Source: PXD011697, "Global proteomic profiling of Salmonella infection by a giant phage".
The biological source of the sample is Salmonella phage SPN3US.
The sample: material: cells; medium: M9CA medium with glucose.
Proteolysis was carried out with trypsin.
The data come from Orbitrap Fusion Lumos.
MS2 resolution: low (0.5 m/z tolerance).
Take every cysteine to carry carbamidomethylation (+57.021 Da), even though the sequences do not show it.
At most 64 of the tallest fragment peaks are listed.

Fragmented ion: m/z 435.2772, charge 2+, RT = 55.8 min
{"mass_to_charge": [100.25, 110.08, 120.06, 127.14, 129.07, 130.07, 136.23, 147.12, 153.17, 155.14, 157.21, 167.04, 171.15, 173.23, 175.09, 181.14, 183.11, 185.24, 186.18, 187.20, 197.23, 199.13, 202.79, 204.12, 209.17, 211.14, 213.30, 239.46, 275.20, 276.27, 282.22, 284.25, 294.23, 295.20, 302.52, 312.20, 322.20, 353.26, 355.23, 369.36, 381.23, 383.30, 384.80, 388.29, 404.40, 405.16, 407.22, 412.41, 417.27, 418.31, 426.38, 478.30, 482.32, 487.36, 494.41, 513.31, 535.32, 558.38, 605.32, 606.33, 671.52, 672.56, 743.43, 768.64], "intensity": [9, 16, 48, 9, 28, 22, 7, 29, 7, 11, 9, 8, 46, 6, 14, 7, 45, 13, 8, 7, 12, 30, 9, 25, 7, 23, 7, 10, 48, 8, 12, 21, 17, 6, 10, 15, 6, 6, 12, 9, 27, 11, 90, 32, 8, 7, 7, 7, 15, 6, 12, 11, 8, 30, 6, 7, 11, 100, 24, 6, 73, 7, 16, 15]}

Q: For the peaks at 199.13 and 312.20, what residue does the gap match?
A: Difference 113.07, in line with leucine or isoleucine (L/I) (residue mass 113.08).

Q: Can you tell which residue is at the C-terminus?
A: Lysine, symbol K.

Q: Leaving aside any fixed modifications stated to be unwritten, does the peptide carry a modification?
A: No, there is none to report.

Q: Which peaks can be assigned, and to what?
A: 147.12 -> y1; 204.12 -> y2; 275.20 -> y3; 388.29 -> y4; 487.36 -> y5; 558.38 -> y6; 671.52 -> y7; 768.64 -> y8; 384.80 -> y8^2+; 199.13 -> b2; 312.20 -> b3; 383.30 -> b4; 482.32 -> b5; 181.14 -> b2-H2O; 294.23 -> b3-H2O; 171.15 -> a2; 284.25 -> a3; 355.23 -> a4; 426.38 -> precursor-H2O^2+; 672.56 -> y7 isotope

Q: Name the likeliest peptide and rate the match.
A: TPLAVIAGK, 99%

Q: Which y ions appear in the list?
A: y1, y2, y3, y4, y5, y6, y7 and y8.